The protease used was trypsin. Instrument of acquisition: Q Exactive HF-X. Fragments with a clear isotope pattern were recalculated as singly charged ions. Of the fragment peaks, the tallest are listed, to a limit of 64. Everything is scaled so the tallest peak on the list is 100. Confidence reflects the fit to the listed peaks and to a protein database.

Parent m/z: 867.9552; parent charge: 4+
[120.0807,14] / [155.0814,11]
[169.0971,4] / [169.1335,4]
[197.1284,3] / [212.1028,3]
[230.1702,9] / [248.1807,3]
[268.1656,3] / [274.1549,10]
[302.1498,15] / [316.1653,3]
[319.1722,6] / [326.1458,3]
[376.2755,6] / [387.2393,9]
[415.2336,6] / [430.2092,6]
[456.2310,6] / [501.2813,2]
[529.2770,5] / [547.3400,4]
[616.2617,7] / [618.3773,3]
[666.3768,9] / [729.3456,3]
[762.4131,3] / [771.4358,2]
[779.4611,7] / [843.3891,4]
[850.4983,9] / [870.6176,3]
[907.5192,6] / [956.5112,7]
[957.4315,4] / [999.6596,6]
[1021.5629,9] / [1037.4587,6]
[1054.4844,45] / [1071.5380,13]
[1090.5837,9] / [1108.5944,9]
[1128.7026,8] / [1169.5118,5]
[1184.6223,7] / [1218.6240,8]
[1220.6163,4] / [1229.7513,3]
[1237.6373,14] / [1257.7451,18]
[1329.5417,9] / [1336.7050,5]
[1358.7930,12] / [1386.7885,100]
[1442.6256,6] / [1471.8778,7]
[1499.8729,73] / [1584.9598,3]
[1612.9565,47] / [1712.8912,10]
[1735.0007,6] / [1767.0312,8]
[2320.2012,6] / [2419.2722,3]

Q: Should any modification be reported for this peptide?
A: Yes, the peptide is modified: a TMT 6/10/11-plex tag on the N-terminus, a TMT 6/10/11-plex tag on K2, carbamidomethylation on C16 and carbamidomethylation on C22.

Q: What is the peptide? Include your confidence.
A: (tmt)-LK(tmt)GIEEEEILPGFILC(cam)DPNNLC(cam)HSGR [0.99]

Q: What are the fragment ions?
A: 120.0807 is imm F, 155.0814 is int(PG), 212.1028 is int(PN), 230.1702 is whole tag, 268.1656 is int(LPG), 302.1498 is int(PGF), 319.1722 is y3, 326.1458 is int(PNN), 415.2336 is int(LPGF), 456.2310 is y4, 616.2617 is y5, 729.3456 is y6, 843.3891 is y7, 870.6176 is b4, 957.4315 is y8, 999.6596 is b5, 1037.4587 is y9-NH3, 1054.4844 is y9, 1128.7026 is b6, 1169.5118 is y10, 1229.7513 is a7, 1257.7451 is b7, 1329.5417 is y11, 1358.7930 is a8, 1386.7885 is b8, 1442.6256 is y12, 1471.8778 is a9, 1499.8729 is b9, 1584.9598 is a10, 1612.9565 is b10, 1767.0312 is b12

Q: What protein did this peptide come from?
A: Eukaryotic peptide chain release factor GTP-binding subunit ERF3A (GSPT1, P15170), residues 366 to 391.